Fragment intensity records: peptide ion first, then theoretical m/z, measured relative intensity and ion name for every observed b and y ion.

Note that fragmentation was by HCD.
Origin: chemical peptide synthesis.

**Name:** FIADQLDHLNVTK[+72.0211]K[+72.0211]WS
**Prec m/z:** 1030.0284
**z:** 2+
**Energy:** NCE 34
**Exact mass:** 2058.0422
m/z|norm. int. %|ion
261.16|34.8|b2+
292.13|34.5|y2+
332.20|11.9|b3+
492.25|29.9|y3+
575.28|7.8|b5+
803.39|16.6|b7+
940.45|69.6|b8+
1053.54|90.3|b9+
1167.58|72.1|b10+
1266.65|100.0|b11+
1367.70|38.4|b12+
1567.81|57.7|b13+
1767.93|22.1|b14+

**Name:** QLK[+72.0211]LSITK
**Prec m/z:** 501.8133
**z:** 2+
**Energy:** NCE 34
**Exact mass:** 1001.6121
m/z|norm. int. %|ion
147.11|75.2|y1+
242.15|18.4|b2+
248.16|95.7|y2+
361.24|17.6|y3+
381.24|12.5|y6++
442.27|6.3|b3+
448.28|94.3|y4+
561.36|100.0|y5+
761.48|68.6|y6+
874.56|7.9|y7+

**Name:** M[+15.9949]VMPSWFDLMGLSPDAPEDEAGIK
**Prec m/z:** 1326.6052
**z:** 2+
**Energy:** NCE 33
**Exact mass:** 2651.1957
m/z|norm. int. %|ion
147.11|10.4|y1+
247.11|59.7|b2+
260.20|4.3|y2+
317.22|14.7|y3+
378.15|65.9|b3+
388.26|24.0|y4+
517.30|28.6|y5+
632.33|19.6|y6+
748.32|2.2|b6+
761.37|6.0|y7+
858.42|100.0|y8+
929.46|75.4|y9+
1044.48|11.0|y10+
1123.50|11.4|b9+
1141.54|94.0|y11+
1228.57|66.9|y12+
1341.65|8.4|y13+
1398.67|49.1|y14+
1529.72|21.3|y15+
1642.80|10.1|y16+
1757.83|8.4|y17+
1904.89|5.2|y18+

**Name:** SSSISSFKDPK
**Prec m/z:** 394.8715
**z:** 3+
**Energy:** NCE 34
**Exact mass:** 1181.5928
m/z|norm. int. %|ion
147.11|35.8|y1+
175.07|16.0|b2+
244.17|100.0|y2+
262.10|1.6|b3+
359.19|2.7|y3+
375.19|2.0|b4+
487.29|1.3|y4+
549.25|0.6|b6+
634.36|1.4|y5+
721.39|2.9|y6+
808.42|11.7|y7+

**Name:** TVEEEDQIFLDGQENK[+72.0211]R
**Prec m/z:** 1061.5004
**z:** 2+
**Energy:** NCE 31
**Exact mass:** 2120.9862
m/z|norm. int. %|ion
175.12|24.7|y1+
201.12|34.5|b2+
330.17|19.6|b3+
375.24|6.5|y2+
459.21|12.6|b4+
489.28|25.3|y3+
588.25|14.6|b5+
618.32|22.9|y4+
703.28|24.1|b6+
746.38|8.1|y5+
803.40|48.6|y6+
831.34|14.5|b7+
918.43|64.6|y7+
944.42|15.7|b8+
1031.51|54.5|y8+
1178.58|100.0|y9+
1291.66|17.7|y10+
1419.72|5.3|y11+
1534.75|14.1|y12+
1663.79|1.6|y13+

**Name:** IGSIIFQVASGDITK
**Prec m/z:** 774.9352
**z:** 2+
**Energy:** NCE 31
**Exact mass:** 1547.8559
m/z|norm. int. %|ion
147.11|6.9|y1+
171.11|19.9|b2+
248.16|18.7|y2+
258.14|73.8|b3+
361.24|8.8|y3+
371.23|42.6|b4+
459.75|0.7|y9++
476.27|10.4|y4+
484.31|8.7|b5+
533.28|17.0|y10++
533.29|17.0|y5+
620.33|26.8|y6+
646.37|2.0|y12++
691.36|54.4|y7+
759.44|3.0|b7+
790.43|43.3|y8+
858.51|0.9|b8+
918.49|28.5|y9+
929.55|0.3|b9+
1065.56|100.0|y10+
1178.64|47.6|y11+
1291.73|1.7|y12+
1378.76|2.9|y13+